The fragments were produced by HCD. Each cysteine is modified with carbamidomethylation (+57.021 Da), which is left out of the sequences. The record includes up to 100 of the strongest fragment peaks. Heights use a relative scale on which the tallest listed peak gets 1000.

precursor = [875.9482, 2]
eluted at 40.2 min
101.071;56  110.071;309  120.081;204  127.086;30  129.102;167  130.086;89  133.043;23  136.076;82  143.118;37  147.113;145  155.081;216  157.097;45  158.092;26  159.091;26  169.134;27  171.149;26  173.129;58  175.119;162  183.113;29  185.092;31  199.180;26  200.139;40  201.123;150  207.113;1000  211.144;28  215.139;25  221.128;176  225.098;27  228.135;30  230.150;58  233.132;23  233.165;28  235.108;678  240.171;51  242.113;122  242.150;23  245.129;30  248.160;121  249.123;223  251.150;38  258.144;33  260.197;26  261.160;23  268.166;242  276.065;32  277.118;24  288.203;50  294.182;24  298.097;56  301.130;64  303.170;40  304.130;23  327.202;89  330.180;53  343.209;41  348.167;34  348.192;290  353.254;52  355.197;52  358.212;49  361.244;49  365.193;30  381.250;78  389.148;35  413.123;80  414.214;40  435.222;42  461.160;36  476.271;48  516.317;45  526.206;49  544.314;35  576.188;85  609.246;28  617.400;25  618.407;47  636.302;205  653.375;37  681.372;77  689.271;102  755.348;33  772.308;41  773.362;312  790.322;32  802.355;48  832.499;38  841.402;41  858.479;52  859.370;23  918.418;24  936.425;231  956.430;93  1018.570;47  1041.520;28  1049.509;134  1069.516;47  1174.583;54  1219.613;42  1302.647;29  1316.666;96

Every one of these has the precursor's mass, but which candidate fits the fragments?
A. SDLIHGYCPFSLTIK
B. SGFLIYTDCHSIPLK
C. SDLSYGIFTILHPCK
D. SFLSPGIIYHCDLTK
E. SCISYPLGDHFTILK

SFLSPGIIYHCDLTK, listed as D. Ion matches (b and y): 3 for A, 3 for B, 1 for C, 13 for D and 2 for E.

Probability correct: 99%
Labelled peaks: 207.113: a2; 235.108: b2; 773.362: y6; 110.071: imm. H; 348.192: b3; 268.166: internal PGI; 936.425: y7; 155.081: internal PG; 636.302: y5; 120.081: imm. F; 129.102: y1-H2O; 201.123: internal LS; 147.113: y1; 1049.509: y8; 242.113: internal SPG; 248.160: y2; 1316.666: y11; 130.086: y1-NH3; 576.188: internal YHCD; 136.076: imm. Y; 413.123: internal HCD; 381.250: internal PGII; 681.372: internal PGIIYH; 301.130: internal YH; 230.150: y2-H2O; 173.129: internal LS-CO; 298.097: internal HC; 330.180: b3-H2O; 355.197: internal LSPG; 361.244: y3; 526.206: internal HCDL; 476.271: y4; 157.097: internal SP-CO; 435.222: b4; 1219.613: y10; 414.214: internal IYH; 461.160: internal YHC; 544.314: internal PGIIY; 389.148: internal CDL; 755.348: y6-H2O; 276.065: internal CD; 185.092: internal SP; 127.086: internal PG-CO; 183.113: internal LS-H2O; 233.165: internal FL-CO; 215.139: internal LT; 918.418: y7-H2O; 133.043: imm. C(cam); 261.160: internal FL